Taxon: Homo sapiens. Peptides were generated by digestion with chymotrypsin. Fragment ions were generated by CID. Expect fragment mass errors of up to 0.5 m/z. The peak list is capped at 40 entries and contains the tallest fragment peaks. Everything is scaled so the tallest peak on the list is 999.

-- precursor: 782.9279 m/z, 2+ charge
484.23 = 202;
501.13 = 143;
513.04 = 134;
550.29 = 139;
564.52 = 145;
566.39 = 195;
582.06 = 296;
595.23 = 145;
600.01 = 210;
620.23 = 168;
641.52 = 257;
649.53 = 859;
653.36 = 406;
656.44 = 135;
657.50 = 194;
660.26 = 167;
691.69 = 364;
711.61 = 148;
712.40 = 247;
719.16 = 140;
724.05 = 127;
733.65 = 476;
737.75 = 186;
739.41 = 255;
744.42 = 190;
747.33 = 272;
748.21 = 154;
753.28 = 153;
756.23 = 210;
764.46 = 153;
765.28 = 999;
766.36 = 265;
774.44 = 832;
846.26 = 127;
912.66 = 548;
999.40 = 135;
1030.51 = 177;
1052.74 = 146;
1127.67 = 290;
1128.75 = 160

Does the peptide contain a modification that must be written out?
No, none to report.

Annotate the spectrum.
- a(4), 484.23
- y(5), 566.39
- b(5), 641.52
- y(6), 653.36
- b(6), 712.40
- y(13)^2+, 719.16
- b(8), 912.66
- b(9), 999.40
- b(10), 1127.67
- b(10) 13C, 1128.75

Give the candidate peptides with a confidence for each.
KQRVEASISKANSF
Reliability: 0.99

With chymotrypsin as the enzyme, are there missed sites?
No.

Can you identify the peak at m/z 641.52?
m/z 641.52 corresponds to b(5), i.e. the first 5 residues (KQRVE), charge 1+.